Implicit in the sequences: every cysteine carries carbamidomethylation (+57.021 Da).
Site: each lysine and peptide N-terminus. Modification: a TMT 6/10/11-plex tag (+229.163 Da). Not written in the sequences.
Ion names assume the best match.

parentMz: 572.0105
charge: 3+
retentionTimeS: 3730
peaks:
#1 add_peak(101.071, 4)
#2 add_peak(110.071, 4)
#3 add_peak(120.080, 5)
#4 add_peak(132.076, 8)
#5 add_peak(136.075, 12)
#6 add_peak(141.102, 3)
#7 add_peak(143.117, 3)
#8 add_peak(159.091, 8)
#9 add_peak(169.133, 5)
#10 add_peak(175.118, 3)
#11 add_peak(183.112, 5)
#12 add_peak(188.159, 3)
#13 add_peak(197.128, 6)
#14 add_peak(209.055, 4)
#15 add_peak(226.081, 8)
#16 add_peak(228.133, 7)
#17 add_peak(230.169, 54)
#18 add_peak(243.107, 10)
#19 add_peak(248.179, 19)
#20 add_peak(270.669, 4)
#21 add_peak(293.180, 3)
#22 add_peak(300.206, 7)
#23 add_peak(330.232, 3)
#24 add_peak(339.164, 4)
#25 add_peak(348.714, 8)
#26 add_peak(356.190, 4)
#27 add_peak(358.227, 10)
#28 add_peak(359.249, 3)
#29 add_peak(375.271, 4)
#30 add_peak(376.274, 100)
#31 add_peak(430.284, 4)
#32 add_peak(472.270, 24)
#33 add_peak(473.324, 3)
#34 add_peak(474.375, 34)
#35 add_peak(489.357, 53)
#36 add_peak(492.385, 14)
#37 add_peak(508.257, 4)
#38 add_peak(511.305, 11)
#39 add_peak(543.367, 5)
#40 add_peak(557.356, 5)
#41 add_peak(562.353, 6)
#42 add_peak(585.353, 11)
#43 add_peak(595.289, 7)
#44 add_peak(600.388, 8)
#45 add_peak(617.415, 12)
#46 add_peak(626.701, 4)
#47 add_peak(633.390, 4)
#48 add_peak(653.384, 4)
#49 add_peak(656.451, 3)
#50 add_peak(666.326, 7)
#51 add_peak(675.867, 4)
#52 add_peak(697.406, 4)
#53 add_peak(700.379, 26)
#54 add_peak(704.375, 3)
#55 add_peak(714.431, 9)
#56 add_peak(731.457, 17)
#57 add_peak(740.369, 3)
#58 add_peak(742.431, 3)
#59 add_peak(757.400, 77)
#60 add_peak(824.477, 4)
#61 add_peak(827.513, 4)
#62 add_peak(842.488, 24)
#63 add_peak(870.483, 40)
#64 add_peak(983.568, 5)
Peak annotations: 376.274 is y1 +K, 489.357 is y2 +L, 617.415 is y3 +Q, 731.457 is y4 +N, 358.227 is b1 +Q, 472.270 is b2 +N, 585.353 is b3 +L, 700.379 is b4 +D, 757.400 is b5 +G, 870.483 is b6 +L, 983.568 is b7 +L, 359.249 is y1-NH3, 600.388 is y3-NH3, 714.431 is y4-NH3, 827.513 is y5-NH3, 740.369 is b5-NH3, 330.232 is a1, 557.356 is a3, 842.488 is a6, 228.133 is int. NL, 243.107 is int. NQ, 356.190 is int. LNQ, 101.071 is immonium Q, 230.169 is tag ion
Possible sequences:
#1 QNLDGLLNQLK - 99%
Modified residues: only the fixed ones
Elemental formula: C70[13C]8H134N18[15N]2O22
Monoisotopic mass: 1713.0191 Da
Explained intensity: 67%
Cleavages seen: 10 of 10
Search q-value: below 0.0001
From protein: Cytoplasmic dynein 1 heavy chain 1 (Dync1h1, Q9JHU4)
Position in protein: 1359-1369
Measured neutral mass: 1713.010 Da
Residues the ladder does not order: none

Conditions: Taxon: Mus musculus. Experimental condition: material: CD4+ T cell blasts; extract: streptavidin affinity purification; mixed: p110δ-AviTag vs control pull-down, unstimulated vs TCR-stimulated. For digestion, trypsin was used. Which instrument and fragmentation? Q Exactive Plus and HCD.